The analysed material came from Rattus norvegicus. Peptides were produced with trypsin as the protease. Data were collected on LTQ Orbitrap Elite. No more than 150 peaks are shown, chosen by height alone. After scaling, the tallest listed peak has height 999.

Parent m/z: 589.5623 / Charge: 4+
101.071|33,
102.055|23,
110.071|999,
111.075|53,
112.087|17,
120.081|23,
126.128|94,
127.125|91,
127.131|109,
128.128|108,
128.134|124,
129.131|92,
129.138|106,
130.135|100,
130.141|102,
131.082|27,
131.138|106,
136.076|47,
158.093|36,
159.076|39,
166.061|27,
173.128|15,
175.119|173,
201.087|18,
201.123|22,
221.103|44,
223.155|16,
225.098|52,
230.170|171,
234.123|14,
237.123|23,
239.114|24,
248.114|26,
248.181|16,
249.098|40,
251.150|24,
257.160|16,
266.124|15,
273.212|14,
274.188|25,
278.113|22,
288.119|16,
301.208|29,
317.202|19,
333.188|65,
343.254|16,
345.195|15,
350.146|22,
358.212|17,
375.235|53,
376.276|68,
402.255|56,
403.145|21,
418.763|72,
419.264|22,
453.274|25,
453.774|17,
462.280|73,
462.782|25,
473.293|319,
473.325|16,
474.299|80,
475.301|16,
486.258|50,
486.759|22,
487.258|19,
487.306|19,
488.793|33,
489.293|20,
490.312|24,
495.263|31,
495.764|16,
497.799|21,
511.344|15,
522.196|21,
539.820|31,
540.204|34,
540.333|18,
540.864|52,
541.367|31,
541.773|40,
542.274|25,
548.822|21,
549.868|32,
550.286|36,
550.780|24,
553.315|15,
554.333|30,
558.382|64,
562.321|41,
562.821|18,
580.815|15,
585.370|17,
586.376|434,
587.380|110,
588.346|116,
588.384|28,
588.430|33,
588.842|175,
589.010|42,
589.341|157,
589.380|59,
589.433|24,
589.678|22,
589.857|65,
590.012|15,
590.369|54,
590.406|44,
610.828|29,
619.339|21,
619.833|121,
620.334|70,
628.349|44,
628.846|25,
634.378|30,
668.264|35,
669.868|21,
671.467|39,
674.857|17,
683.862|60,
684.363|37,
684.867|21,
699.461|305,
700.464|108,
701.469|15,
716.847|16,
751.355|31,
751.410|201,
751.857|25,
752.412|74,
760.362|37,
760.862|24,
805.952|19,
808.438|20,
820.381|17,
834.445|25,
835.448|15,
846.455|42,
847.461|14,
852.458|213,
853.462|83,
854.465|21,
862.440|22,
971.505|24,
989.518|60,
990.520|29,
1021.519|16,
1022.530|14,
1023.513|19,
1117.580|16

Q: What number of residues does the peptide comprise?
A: Residue count: 19.

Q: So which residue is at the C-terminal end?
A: R, that is, arginine.

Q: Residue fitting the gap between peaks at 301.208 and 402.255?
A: Gap: 101.047 | Match: threonine (T) | Residue mass: 101.048

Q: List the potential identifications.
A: (+229.16)-ATALLHSAEDQHTYNVTVR
Confidence: 99%

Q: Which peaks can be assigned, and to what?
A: [(110.071, "H immonium"), (586.376, "b4"), (473.293, "b3"), (699.461, "b5"), (852.458, "y7"), (751.410, "y6"), (175.119, "y1"), (230.170, "intact tag"), (128.134, "tag reporter"), (619.833, "b10^2"), (587.380, "b4 13C"), (127.131, "tag reporter"), (128.128, "tag reporter"), (700.464, "b5 13C"), (131.138, "tag reporter"), (129.138, "tag reporter"), (130.141, "tag reporter"), (130.135, "tag reporter"), (126.128, "tag reporter"), (129.131, "tag reporter"), (127.125, "tag reporter"), (853.462, "y7 13C"), (474.299, "b3 13C"), (752.412, "y6 13C"), (462.280, "b7^2"), (418.763, "b6^2"), (620.334, "b10^2 13C"), (558.382, "a4"), (989.518, "y8"), (683.862, "b11^2"), (402.255, "b2"), (111.075, "H immonium 13C"), (375.235, "y3"), (225.098, "int. HS"), (486.258, "y8-18^2"), (136.076, "Y immonium"), (221.103, "int. HT-18"), (562.321, "b9^2"), (159.076, "int. SA"), (671.467, "a5"), (684.363, "b11^2 13C"), (760.362, "y13^2"), (158.093, "y1-17"), (550.286, "y9-18^2"), (101.071, "Q immonium"), (488.793, "b8-18^2"), (751.355, "y13-18^2"), (495.263, "y8^2"), (610.828, "b10-18^2"), (301.208, "b1"), (990.520, "y8 13C"), (588.384, "b4 13C2"), (131.082, "int. SA-28"), (462.782, "b7^2 13C"), (751.857, "y13-18^2 13C"), (453.274, "b7-18^2"), (274.188, "y2"), (834.445, "y7-18"), (760.862, "y13^2 13C"), (550.780, "y9-17^2"), (251.150, "int. LH"), (239.114, "int. HT"), (971.505, "y8-18"), (102.055, "E immonium"), (201.123, "int. VT"), (419.264, "b6^2 13C"), (278.113, "int. YN"), (486.759, "y8-18^2 13C"), (684.867, "b11^2 13C2"), (854.465, "y7 13C2"), (497.799, "b8^2"), (403.145, "int. SAED"), (489.293, "b8-18^2 13C"), (487.258, "y8-18^2 13C2"), (562.821, "b9^2 13C"), (201.087, "int. AE"), (453.774, "b7-18^2 13C"), (674.857, "b11-18^2"), (820.381, "y14-17^2"), (358.212, "y3-17"), (112.087, "R-17 immonium"), (495.764, "y8^2 13C"), (288.119, "int. SAE"), (257.160, "y2-17"), (1117.580, "y9"), (716.847, "y12^2"), (475.301, "b3 13C2"), (223.155, "int. LH-28"), (701.469, "b5 13C2"), (553.315, "b9-18^2"), (835.448, "y7-18 13C"), (173.128, "int. VT-28"), (266.124, "int. QH"), (273.212, "a1")]

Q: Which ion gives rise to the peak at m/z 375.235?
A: You are looking at y3 at m/z 375.235, which corresponds to the last 3 residues (TVR), charge 1+.

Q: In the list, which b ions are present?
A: b1, b2, b3, b4, b5, b6, b7, b8, b9, b10 and b11.